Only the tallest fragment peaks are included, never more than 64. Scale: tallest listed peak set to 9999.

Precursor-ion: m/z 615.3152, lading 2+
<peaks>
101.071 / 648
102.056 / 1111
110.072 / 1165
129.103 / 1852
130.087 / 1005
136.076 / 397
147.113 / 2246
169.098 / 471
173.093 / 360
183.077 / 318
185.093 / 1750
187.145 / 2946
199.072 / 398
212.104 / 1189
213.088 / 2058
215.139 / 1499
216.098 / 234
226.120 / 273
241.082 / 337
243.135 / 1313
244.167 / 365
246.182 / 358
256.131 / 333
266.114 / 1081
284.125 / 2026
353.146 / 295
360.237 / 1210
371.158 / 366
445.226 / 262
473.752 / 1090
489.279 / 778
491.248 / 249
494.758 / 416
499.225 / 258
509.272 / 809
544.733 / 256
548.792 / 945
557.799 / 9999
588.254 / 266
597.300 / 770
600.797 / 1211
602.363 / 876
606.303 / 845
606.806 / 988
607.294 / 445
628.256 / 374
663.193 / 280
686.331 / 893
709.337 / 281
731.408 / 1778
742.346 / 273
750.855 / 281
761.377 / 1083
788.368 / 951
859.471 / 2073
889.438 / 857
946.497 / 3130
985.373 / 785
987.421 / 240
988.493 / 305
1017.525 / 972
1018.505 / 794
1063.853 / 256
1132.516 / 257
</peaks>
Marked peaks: 147.113 [y(1)], 360.237 [y(3)], 489.279 [y(4)], 602.363 [y(5)], 731.408 [y(6)], 859.471 [y(7)], 946.497 [y(8)], 473.752 [y(8)(2+)], 1017.525 [y(9)], 509.272 [y(9)(2+)], 557.799 [y(10)(2+)], 213.088 [b(2)], 284.125 [b(3)], 371.158 [b(4)], 628.256 [b(6)], 129.103 [y(1)-18], 130.087 [y(1)-17], 548.792 [y(10)-18(2+)], 266.114 [b(3)-18], 353.146 [b(4)-18], 185.093 [a(2)], 256.131 [a(3)], 606.303 [precursor-18(2+)], 169.098 [internal PA], 215.139 [internal EI-28], 216.098 [internal SQ], 243.135 [internal EI], 101.071 [imm Q], 102.056 [imm E], 606.806 [precursor-18(2+) M+1]
Possible identities:
* DPASQEIERGK, 0.99
Modified residues: none
Elemental formula: C50H84N16O20
Calculated mass: 1228.6048 Da
Protein: Aconitate hydratase, mitochondrial (ACO2, Q99798)
Species: Homo sapiens
Observed mass: 1228.616 Da
Residues the ladder does not order: R9-G10

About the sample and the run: Sample source (organism): Homo sapiens. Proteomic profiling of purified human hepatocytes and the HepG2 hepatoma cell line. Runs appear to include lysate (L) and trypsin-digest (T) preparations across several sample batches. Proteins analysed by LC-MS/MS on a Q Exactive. Sample details: method: Q Exactive, LC-MS/MS. Fragmentation method: HCD.